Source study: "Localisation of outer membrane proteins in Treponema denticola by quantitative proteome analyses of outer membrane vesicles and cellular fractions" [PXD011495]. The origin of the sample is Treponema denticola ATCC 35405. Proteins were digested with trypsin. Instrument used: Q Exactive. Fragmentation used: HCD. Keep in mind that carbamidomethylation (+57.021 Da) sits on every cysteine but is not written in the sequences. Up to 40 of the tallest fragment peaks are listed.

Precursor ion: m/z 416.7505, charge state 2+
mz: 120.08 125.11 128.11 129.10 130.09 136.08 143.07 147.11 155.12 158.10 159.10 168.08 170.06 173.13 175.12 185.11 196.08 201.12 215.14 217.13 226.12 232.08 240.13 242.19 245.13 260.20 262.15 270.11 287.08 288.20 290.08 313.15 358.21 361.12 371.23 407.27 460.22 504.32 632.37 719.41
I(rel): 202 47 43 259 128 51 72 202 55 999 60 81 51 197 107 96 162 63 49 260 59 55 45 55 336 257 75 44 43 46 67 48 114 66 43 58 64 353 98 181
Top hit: LSGAPFLK (near certain, 99%)
Elemental formula: C40H65N9O10
Mass error: +1.2 ppm
From protein: ATP-dependent protease ATPase subunit HslU (hslU, Q73NE3)
Position in protein: 77-84
Observed mass: 831.486 Da
Order not fixed by the main ion series: G3-A4
Ion assignments: 504.32 y4, 129.10 y1-H2O, 260.20 y2, 147.11 y1, 120.08 F immonium, 173.13 a2, 719.41 y7, 130.09 y1-NH3, 358.21 int. PFL, 632.37 y6, 201.12 b2, 226.12 int. GAP, 407.27 y3, 242.19 y2-H2O, 313.15 int. SGAP, 240.13 b3-H2O